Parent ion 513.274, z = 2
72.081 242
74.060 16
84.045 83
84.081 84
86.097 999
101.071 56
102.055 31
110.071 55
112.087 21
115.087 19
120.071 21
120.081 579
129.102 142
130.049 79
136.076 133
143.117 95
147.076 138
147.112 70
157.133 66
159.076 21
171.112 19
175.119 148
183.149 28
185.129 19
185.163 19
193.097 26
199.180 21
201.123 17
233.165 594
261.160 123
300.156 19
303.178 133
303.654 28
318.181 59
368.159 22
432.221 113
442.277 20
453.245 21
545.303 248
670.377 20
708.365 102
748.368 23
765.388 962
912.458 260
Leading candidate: LFGYLEGAR (0.99)
Mods: none | Formula: C48H72N12O13 | Matched intensity: 78% | Neutral mass: 1024.533 Da | Stretches of unproven order: G7-A8
Peak labels: 84.045 immonium E-H2O; 86.097 immonium L/I; 102.055 immonium E; 112.087 immonium R-NH3; 120.081 immonium F; 136.076 immonium Y; 175.119 y1; 233.165 a2; 261.160 b2; 300.156 internal LEG; 303.178 y3; 318.181 b3; 368.159 internal FGY; 432.221 y4; 545.303 y5; 708.365 y6; 748.368 y7-NH3; 765.388 y7; 912.458 y8

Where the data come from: Sample origin: Burkholderia sp. H5.7(2011). Two Burkholderia strains isolated from uranium-contaminated soil were grown in microcosms with or without uranyl nitrate to study how they cope with uranium stress. Cell proteomes from treated and untreated cultures at day 1, the time of maximum uranium depletion, were compared by label-free shotgun proteomics alongside genome sequencing. Experimental condition: strain: SRS-46; genome: SAMN08567954; material: cells; treatment: uranyl nitrate; dose: 1000 µM uranium; time: 1 day; medium: 4 M medium with 0.04% yeast extract. The proteins underwent trypsin digestion. Source instrument: Q Exactive.